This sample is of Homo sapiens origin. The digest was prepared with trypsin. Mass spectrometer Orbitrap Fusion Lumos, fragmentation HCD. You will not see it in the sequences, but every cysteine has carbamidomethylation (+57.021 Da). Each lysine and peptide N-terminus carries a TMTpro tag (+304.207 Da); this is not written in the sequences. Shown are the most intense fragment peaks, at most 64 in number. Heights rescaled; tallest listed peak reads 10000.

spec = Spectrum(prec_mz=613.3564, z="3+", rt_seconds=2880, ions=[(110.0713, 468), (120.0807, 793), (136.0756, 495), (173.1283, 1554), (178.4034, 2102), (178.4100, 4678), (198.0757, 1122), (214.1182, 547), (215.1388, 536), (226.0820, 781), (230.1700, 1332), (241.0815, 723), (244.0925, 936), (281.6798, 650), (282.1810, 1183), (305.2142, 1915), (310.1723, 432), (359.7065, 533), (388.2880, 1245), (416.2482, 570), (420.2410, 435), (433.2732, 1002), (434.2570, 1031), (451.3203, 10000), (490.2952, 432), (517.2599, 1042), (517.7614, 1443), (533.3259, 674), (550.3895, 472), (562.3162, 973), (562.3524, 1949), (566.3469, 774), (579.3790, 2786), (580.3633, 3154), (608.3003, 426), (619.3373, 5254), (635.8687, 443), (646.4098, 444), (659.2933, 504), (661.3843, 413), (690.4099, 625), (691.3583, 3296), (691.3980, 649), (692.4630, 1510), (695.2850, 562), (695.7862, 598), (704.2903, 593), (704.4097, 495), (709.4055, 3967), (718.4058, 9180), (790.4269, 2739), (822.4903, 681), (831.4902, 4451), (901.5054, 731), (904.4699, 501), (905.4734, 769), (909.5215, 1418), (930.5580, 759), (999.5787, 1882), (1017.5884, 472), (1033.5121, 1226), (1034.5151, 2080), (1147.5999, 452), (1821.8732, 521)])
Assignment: EQEVNELLQK - 99%
Chemical formula: C68[13C]14H138N16[15N]4O26
Mass error: +1.7 ppm
Share of listed intensity explained: 30%
Protein: Ankycorbin (RAI14, Q9P0K7)
Species: Homo sapiens
Measured neutral mass: 1837.047 Da
Order taken from the database: none
Annotated peaks:
451.3203  y1 +K
579.3790  y2 +Q
692.4630  y3 +L
434.2570  b1 +E
562.3162  b2 +Q
691.3583  b3 +E
790.4269  b4 +V
904.4699  b5 +N
1033.5121  b6 +E
562.3524  y2-NH3
281.6798  y2-NH3++
305.2142  whole tag